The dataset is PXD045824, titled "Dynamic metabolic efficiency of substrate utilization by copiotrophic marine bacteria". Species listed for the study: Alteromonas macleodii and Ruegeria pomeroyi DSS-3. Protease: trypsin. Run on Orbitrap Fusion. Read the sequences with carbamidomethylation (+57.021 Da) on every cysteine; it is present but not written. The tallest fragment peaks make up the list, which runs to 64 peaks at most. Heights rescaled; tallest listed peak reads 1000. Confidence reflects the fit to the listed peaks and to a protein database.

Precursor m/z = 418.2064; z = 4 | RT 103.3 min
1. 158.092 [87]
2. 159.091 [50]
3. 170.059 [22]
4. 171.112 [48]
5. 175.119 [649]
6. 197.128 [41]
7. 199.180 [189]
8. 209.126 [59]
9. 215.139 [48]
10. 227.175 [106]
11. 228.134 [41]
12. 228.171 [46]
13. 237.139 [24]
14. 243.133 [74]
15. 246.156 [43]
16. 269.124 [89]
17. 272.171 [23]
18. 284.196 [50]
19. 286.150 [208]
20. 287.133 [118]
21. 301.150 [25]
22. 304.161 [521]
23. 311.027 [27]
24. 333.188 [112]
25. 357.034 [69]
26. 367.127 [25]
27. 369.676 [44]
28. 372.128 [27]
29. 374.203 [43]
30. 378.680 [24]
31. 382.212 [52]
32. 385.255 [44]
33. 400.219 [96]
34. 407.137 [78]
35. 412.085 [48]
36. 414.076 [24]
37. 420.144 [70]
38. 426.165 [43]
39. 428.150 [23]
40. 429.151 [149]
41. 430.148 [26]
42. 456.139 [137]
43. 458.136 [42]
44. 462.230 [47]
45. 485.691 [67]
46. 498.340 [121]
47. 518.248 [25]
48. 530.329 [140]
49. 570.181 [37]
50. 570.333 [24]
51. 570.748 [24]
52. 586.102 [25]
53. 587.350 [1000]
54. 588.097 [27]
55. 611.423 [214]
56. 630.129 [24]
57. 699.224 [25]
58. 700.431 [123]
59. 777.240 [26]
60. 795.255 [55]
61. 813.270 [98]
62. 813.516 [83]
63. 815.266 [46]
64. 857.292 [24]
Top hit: LTNADLSNAGFPFM(+15.99)R - tentative, 45%
Observed mass: 1668.796 Da
Marked peaks: 175.12 is y1, 215.14 is b2, 400.22 is b4, 158.09 is y1-NH3, 197.13 is b2-H2O, 382.21 is b4-H2O